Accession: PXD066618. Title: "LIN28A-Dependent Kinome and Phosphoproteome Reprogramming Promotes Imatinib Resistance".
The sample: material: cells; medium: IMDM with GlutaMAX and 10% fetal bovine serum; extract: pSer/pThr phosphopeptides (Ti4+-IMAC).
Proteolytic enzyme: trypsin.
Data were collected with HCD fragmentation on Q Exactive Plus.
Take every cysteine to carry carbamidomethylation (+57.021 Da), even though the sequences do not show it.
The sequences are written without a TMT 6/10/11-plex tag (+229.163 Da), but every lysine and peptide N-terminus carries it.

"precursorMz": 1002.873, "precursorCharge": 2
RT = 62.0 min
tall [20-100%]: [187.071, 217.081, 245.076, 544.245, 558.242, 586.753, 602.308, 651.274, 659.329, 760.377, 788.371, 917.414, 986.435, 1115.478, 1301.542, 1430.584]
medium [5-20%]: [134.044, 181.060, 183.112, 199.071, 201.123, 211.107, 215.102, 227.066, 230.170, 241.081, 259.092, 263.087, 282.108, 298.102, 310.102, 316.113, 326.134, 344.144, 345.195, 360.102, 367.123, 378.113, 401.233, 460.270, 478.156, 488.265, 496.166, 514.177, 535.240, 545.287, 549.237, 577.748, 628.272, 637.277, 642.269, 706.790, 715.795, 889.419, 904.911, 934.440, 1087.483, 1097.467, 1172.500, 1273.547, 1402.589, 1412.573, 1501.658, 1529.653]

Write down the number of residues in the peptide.
Number of residues: 18.

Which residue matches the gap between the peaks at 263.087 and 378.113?
The separation is 115.026, consistent with aspartate (D) at residue mass 115.027.

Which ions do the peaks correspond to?
* 134.044 = y1 +D
* 263.087 = y2 +E
* 378.113 = y3 +D
* 401.233 = b3 +GGG
* 488.265 = b4 +S
* 545.287 = b5 +G
* 602.308 = b6 +G
* 659.329 = b7 +G
* 788.371 = b8 +E
* 917.414 = b9 +E
* 245.076 = y2-H2O
* 360.102 = y3-H2O
* 986.435 = b10-H3PO4
* 1115.478 = b11-H3PO4
* 1172.500 = b12-H3PO4
* 1301.542 = b13-H3PO4
* 1430.584 = b14-H3PO4
* 1529.653 = b15-H3PO4
* 460.270 = a4
* 760.377 = a8
* 889.419 = a9
* 187.071 = int(GE)
* 215.102 = int(VD)
* 241.081 = int(EE-H2O)
* 259.092 = int(EE)
* 298.102 = int(GEE-H2O)
* 316.113 = int(GEE)
* 326.134 = int(EVD-H2O)
* 344.144 = int(EVD)
* 230.170 = whole tag

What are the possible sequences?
{"GGGSGGGEES(ph)EGEEVDED": 0.99}